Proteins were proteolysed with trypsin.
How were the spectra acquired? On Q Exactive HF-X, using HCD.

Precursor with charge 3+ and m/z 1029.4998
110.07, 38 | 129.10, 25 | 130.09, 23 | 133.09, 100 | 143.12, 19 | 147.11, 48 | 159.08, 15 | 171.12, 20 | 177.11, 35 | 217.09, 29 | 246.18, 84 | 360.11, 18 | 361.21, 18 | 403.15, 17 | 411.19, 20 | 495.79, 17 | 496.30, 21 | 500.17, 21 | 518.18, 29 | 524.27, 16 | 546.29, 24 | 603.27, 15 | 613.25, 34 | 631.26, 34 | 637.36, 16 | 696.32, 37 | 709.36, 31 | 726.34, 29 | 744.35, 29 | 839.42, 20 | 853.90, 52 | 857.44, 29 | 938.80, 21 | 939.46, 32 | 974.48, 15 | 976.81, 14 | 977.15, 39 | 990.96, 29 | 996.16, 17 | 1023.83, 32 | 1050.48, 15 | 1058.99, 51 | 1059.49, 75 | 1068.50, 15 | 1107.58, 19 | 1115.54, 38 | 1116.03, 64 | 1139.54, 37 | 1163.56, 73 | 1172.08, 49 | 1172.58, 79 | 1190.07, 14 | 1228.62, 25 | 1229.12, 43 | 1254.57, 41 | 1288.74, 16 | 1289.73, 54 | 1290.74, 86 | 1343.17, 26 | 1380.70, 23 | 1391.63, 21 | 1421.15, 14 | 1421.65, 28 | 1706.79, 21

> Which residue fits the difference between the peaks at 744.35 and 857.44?
It works out to 113.09, which fits leucine or isoleucine (L/I) (residue mass 113.08).

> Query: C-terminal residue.
It is lysine (K).

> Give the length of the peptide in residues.
27 residues.

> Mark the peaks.
m/z 147.11: y1
m/z 246.18: y2
m/z 361.21: y3
m/z 709.36: y6
m/z 939.46: y8
m/z 1068.50: y9
m/z 1139.54: y10
m/z 1254.57: y11
m/z 1391.63: y12
m/z 696.32: y12^2+
m/z 1706.79: y15
m/z 853.90: y15^2+
m/z 1058.99: y18^2+
m/z 1115.54: y19^2+
m/z 1172.08: y20^2+
m/z 1228.62: y21^2+
m/z 976.81: y25^3+
m/z 159.08: b2
m/z 403.15: b4
m/z 518.18: b5
m/z 631.26: b6
m/z 744.35: b7
m/z 857.44: b8
m/z 1107.58: b10
m/z 1380.70: b12
m/z 974.48: b17^2+
m/z 1421.15: b25^2+
m/z 129.10: y1-18
m/z 130.09: y1-17
m/z 1050.48: y9-18
m/z 1163.56: y20-17^2+
m/z 500.17: b5-18
m/z 613.25: b6-18
m/z 726.34: b7-18
m/z 839.42: b8-18
m/z 1116.03: b20-18^2+
m/z 603.27: a6
m/z 1023.83: p-17^3+
m/z 360.11: internal N[+0.9840]ED
m/z 411.19: internal LHC[+57.0215]
m/z 524.27: internal ILHC[+57.0215]
m/z 110.07: Imm-H
m/z 977.15: y25^3+ 13C
m/z 1059.49: y18^2+ 13C
m/z 1229.12: y21^2+ 13C
m/z 1421.65: b25^2+ 13C

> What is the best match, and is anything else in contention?
TGN[+0.9840]EDLIILHC[+57.0215]LPAFHDAETEYGQDVK (prob. 95%)